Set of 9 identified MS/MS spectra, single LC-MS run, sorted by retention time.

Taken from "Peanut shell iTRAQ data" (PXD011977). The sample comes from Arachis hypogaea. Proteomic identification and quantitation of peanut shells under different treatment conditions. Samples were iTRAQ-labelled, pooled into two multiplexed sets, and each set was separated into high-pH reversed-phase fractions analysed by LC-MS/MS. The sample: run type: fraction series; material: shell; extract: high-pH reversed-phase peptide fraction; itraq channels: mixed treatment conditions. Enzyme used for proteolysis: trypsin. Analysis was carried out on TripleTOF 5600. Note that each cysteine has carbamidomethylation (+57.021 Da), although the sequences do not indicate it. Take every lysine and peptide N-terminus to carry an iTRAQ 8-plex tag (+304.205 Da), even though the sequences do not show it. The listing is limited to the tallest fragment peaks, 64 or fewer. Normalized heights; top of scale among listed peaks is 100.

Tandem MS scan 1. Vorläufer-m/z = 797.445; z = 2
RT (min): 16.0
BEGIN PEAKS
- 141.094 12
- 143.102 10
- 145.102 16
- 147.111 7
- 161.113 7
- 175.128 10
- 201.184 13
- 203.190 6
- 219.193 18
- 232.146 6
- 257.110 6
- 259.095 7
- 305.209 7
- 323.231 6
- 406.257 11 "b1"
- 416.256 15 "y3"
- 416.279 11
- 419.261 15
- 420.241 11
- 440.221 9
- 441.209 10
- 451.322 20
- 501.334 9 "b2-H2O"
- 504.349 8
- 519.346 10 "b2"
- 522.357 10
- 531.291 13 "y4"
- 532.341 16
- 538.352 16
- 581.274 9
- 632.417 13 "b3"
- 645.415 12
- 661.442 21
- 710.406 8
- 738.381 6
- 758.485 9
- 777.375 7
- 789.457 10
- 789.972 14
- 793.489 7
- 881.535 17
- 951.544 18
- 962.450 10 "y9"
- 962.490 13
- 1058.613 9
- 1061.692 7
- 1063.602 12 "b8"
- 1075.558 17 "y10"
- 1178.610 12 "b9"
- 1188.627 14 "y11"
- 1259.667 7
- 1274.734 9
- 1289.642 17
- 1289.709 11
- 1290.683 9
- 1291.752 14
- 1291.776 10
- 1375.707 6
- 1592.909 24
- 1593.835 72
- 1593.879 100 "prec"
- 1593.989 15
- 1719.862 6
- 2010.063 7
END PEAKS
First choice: TLIGTGTDDLQR (90%)
Mods: only the fixed ones
Explained intensity: 27%

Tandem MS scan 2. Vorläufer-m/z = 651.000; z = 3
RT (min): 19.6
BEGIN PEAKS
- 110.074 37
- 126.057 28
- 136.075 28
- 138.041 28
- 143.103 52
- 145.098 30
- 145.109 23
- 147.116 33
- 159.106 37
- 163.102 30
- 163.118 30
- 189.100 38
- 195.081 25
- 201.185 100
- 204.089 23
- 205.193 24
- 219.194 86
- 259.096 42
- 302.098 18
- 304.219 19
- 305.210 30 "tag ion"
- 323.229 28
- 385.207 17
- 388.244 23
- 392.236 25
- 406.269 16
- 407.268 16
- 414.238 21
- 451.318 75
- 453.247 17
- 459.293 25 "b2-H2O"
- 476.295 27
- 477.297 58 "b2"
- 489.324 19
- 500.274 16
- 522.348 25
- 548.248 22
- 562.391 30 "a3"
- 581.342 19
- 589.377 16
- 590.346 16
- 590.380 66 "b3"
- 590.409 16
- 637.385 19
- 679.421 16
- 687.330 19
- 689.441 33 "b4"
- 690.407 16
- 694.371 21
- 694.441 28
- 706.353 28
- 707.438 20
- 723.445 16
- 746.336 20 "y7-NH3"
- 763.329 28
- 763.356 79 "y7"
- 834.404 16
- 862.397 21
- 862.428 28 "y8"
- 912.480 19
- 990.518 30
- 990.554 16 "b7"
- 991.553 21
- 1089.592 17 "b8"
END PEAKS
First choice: TAIVEGDVVGGTCVNR (90%)
Mods: only the fixed ones
Explained intensity: 22%

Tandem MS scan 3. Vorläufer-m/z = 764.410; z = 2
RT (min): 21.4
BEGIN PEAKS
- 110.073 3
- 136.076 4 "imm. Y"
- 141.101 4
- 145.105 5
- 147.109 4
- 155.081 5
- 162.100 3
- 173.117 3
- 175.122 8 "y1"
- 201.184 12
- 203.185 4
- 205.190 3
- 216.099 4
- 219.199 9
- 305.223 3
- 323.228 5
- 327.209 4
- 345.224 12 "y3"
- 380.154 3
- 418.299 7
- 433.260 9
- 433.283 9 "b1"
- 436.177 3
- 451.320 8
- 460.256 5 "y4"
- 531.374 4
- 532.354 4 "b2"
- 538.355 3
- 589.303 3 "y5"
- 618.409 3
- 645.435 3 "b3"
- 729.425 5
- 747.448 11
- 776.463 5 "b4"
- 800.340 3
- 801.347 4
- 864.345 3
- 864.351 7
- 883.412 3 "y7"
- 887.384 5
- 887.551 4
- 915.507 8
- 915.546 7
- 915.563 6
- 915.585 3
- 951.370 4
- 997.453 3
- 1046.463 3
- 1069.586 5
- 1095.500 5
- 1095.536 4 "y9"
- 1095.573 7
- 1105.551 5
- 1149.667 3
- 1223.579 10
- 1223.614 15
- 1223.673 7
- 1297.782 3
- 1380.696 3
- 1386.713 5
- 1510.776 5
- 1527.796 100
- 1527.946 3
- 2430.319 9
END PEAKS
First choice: QVLMYEDAVR (90%)
Mods: only the fixed ones
Explained intensity: 14%

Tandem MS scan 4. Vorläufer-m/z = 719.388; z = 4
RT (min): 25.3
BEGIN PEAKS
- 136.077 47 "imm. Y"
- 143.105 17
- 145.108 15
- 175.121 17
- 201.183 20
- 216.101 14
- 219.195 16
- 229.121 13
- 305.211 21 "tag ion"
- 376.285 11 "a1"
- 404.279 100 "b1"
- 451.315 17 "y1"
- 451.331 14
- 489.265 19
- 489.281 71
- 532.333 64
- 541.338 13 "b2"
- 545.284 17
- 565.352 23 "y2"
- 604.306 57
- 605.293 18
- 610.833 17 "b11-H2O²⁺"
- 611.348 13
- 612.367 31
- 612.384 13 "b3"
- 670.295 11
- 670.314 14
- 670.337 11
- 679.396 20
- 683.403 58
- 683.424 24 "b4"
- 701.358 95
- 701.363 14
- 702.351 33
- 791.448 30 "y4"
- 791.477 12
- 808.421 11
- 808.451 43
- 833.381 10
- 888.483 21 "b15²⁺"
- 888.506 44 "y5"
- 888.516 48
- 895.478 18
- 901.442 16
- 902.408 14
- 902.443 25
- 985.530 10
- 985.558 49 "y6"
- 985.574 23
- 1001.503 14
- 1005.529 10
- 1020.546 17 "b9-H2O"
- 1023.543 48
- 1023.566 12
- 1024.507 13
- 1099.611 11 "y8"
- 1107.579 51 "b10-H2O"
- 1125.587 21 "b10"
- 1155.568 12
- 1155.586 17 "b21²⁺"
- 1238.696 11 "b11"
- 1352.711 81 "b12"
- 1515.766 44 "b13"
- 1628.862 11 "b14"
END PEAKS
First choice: VHAAPGGGSSLNYLFGGPPPENK (99%)
Mods: only the fixed ones
Explained intensity: 41%

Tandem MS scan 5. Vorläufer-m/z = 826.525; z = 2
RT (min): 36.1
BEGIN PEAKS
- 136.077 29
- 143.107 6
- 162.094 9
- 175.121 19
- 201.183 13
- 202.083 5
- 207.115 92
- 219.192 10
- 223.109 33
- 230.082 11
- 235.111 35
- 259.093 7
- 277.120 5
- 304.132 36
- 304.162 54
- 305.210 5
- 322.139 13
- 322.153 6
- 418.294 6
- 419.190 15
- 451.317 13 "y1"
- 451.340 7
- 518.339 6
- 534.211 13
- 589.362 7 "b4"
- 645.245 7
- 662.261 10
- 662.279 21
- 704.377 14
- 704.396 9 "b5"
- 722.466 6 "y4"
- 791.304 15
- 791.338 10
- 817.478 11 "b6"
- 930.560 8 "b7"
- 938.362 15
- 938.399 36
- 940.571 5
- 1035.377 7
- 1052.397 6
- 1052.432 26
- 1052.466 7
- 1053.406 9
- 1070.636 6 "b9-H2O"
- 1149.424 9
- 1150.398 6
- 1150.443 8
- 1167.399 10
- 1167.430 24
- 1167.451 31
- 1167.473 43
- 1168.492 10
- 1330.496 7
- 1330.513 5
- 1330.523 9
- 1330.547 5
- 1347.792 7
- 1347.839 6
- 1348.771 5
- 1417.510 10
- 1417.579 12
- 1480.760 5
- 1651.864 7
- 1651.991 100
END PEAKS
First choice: GGVADLIASIK (90%)
Mods: only the fixed ones
Explained intensity: 6%

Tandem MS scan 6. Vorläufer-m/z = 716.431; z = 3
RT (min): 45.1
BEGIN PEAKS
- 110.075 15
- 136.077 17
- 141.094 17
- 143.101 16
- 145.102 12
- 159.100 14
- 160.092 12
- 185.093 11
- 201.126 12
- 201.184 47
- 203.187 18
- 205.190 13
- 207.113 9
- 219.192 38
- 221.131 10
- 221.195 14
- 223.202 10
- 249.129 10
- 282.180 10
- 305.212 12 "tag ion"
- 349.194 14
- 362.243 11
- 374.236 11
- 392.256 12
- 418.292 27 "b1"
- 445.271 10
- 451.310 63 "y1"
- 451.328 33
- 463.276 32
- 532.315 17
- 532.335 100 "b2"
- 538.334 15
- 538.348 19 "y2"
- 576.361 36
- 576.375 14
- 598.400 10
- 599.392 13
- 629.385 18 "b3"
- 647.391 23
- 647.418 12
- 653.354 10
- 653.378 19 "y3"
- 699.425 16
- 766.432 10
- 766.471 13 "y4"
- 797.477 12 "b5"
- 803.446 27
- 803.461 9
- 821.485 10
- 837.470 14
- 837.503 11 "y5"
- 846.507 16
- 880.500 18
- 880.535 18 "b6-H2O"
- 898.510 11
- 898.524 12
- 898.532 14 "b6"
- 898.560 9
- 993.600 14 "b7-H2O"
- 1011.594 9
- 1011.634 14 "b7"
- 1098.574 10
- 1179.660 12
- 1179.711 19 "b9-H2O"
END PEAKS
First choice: LNPPATIVSIALDSK (99%)
Mods: only the fixed ones
Explained intensity: 33%

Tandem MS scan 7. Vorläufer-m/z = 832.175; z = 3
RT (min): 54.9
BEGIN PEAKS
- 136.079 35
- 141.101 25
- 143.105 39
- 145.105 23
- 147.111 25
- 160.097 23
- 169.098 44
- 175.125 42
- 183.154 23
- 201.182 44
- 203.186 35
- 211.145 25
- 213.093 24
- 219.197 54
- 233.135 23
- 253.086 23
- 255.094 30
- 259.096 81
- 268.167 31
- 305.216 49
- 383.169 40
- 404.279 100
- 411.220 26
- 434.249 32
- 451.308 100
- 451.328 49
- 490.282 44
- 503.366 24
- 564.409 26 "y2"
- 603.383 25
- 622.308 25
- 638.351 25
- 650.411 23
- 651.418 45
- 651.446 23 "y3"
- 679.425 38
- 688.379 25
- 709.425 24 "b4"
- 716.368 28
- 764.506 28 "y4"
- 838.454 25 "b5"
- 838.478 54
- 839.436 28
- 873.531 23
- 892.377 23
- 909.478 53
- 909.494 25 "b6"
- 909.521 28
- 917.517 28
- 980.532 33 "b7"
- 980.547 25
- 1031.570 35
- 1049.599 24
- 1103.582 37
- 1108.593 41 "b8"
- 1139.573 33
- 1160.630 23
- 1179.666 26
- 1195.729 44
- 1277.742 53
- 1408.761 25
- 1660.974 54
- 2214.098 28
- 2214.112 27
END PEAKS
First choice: SFGLEAAQVAEPILLSIK (90%)
Mods: only the fixed ones
Explained intensity: 10%

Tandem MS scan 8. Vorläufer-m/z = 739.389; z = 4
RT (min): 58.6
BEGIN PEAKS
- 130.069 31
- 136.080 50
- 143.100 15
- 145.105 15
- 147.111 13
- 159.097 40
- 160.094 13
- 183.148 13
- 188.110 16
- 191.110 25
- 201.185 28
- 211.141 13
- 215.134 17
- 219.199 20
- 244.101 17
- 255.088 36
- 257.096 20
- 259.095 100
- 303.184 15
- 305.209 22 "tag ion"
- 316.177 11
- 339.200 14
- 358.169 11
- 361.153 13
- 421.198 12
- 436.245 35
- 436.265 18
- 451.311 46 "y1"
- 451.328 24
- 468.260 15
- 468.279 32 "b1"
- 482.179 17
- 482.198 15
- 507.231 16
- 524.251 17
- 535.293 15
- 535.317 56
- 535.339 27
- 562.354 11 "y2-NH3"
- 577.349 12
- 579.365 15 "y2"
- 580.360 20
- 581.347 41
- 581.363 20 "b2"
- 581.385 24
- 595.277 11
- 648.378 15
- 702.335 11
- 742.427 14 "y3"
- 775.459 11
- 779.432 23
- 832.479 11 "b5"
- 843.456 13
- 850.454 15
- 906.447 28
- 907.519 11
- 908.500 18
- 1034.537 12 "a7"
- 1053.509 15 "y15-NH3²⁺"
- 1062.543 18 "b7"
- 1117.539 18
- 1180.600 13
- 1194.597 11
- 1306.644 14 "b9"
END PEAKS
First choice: YLPGPDDMLVLDIAYMTYQK (90%)
Mods: only the fixed ones
Explained intensity: 17%
From protein: 26S proteasome non-ATPase regulatory subunit 2 homolog (Ahy_A03g015199, A0A445E060)

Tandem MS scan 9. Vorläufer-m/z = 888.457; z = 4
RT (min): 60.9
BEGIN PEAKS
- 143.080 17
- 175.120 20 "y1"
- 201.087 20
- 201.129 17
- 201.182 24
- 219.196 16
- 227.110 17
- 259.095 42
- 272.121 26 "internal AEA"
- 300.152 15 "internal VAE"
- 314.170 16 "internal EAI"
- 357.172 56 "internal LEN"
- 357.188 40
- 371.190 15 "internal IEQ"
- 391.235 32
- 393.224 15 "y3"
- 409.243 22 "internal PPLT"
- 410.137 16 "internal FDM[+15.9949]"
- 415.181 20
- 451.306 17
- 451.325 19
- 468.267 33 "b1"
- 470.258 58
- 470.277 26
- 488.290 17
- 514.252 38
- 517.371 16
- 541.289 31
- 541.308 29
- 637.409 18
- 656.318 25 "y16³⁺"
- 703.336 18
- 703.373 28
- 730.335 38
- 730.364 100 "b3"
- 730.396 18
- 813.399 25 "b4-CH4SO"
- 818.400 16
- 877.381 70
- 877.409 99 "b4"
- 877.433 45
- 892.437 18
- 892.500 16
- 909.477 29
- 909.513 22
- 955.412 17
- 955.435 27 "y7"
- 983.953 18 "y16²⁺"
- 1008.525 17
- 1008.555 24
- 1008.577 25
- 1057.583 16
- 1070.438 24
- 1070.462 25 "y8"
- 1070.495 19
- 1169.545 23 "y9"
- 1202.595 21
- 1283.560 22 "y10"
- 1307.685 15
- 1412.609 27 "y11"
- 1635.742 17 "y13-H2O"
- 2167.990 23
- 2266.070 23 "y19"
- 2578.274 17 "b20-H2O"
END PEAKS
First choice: YFDM[+15.9949]PPLTVAEAIEQLENVDHDFYAFR (90%)
Mods: oxidation on M4
Explained intensity: 40%